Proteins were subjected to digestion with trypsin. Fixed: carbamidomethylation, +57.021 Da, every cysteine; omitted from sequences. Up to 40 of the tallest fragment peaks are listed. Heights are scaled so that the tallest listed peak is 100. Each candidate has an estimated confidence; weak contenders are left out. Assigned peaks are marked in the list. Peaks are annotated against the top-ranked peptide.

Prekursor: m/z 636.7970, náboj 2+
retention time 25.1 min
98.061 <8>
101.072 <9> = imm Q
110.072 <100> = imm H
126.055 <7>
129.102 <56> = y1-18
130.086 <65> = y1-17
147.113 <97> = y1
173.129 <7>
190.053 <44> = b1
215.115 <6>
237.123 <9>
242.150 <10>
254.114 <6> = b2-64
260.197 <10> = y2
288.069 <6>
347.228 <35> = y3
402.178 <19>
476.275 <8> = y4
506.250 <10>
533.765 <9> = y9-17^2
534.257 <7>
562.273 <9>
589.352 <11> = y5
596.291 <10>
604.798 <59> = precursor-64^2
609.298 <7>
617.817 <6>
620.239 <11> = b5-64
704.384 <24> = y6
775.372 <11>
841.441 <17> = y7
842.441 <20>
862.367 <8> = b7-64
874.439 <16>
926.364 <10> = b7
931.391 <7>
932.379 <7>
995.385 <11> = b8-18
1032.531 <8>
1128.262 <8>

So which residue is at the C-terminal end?
Lysine (K).

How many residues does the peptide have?
Number of residues: 10.

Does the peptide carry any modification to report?
Yes, record acetylation on the N-terminus and oxidation on M1.

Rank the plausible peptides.
1) [Acetyl]-M[Oxidation]QNHDLESIK (firm)

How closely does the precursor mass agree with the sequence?
The error is -1.7 ppm relative to the theoretical m/z of 636.7981.

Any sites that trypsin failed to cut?
Missed cleavages: none.

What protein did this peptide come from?
FKBP-type peptidyl-prolyl cis-trans isomerase SlyD (slyD, O25748, Helicobacter pylori), residues 1 to 10.